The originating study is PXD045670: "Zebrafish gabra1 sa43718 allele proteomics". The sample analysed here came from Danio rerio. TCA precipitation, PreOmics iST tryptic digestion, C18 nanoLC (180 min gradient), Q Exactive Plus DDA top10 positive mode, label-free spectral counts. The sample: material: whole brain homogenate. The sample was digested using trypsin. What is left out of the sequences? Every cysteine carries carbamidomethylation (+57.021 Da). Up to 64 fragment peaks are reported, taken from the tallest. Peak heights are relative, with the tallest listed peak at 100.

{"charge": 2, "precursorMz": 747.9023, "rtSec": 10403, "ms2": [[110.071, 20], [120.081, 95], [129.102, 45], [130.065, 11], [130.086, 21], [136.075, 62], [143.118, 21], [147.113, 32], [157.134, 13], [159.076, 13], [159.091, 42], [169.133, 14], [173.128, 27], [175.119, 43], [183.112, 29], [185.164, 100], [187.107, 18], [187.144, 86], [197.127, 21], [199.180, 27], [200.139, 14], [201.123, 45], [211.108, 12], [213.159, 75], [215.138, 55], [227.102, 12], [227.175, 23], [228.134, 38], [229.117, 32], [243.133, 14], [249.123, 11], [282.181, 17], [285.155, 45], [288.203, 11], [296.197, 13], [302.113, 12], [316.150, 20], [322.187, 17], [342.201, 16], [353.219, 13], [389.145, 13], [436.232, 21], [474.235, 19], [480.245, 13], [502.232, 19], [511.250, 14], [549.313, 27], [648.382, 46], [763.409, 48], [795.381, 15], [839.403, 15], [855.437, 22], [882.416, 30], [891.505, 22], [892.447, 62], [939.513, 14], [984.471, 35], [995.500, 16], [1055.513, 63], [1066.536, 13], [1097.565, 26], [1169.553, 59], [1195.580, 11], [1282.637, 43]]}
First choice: LVLNYEDVLNFR [99%]
Modifications: none
Theoretical neutral mass: 1493.7878 Da
Precursor error: +1.5 ppm
Intensity explained: 43%
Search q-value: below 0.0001
From protein: ATPase H+ transporting accessory protein 1a precursor (atp6ap1a, F1R9A7)
Organism: Danio rerio
Observed mass: 1493.790 Da
Fragment matches: 185.164 a_2, 120.081 F immonium, 213.159 b_2, 1055.513 y_8, 136.075 Y immonium, 892.447 y_7, 1169.553 y_9, 763.409 y_6, 648.382 y_5, 175.119 y_1, 1282.637 y_10, 228.134 int. LN, 549.313 y_4, 436.232 y_3, 322.187 y_2, 200.139 int. LN-CO